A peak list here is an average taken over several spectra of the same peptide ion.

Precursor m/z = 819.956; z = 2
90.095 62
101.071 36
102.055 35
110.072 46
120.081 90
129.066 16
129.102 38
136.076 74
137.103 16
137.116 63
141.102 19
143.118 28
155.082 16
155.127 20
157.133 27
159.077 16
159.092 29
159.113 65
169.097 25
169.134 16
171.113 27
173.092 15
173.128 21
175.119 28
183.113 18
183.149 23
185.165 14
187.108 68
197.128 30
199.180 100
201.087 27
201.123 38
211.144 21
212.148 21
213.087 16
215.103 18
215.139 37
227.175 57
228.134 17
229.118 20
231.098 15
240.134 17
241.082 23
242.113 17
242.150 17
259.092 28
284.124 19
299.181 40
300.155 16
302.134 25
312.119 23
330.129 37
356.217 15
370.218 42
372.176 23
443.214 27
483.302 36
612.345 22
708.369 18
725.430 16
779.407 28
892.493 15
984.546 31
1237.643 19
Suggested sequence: ILEEAVSTALELASGK[+8.0142]
ID confidence: almost certain, 99%
PTMs: a heavy SILAC label on K16
Molecular formula: C65[13C]6H123N15[15N]2O26
Explained intensity: 32%
Bond coverage: 10 of 15
Order not shown by the fragments: E4-V6, S7-A9
Ions assigned: 102.055 (imm(E)) | 137.116 (y1-18) | 155.127 (y1) | 199.180 (a2) | 212.148 (y2) | 227.175 (b2) | 299.181 (y3) | 300.155 (EAV internal) | 312.119 (EEA-18 internal) | 330.129 (EEA internal) | 356.217 (b3) | 370.218 (y4) | 372.176 (LEE internal) | 443.214 (LEEA internal) | 483.302 (y5) | 612.345 (y6) | 725.430 (y7) | 984.546 (y10)

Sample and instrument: Sample: Escherichia coli. Fragmentation type: HCD.